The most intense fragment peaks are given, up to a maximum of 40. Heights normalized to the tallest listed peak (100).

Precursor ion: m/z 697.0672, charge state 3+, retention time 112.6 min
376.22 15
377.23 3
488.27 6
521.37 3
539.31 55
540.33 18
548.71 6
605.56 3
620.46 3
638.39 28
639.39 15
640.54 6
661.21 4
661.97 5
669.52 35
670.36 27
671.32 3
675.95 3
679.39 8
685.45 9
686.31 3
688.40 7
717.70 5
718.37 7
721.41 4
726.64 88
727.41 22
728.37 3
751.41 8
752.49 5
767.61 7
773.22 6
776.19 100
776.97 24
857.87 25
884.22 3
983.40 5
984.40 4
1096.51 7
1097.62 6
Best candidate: [TMT6plex]-VDC[Nethylmaleimide]TPLLNQLVYK[TMT6plex]
Certainty: secure, 99%
Taxon: Mus musculus
Ion assignments:
- 376.22: y1
- 377.23: y1 iso1
- 539.31: y2
- 540.33: y2 iso1
- 548.71: b7^2+
- 638.39: y3
- 639.39: y3 iso1
- 669.52: b9^2+
- 726.64: b10^2+
- 751.41: y4
- 752.49: y4 iso1
- 773.22: b4
- 776.19: b11^2+
- 857.87: b12^2+
- 983.40: b6
- 1096.51: b7

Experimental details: The sample under study is from Mus musculus. Digest: trypsin. Data were collected with CID fragmentation on LTQ Orbitrap Velos. Low-resolution MS/MS; allow 0.5 m/z on fragment masses.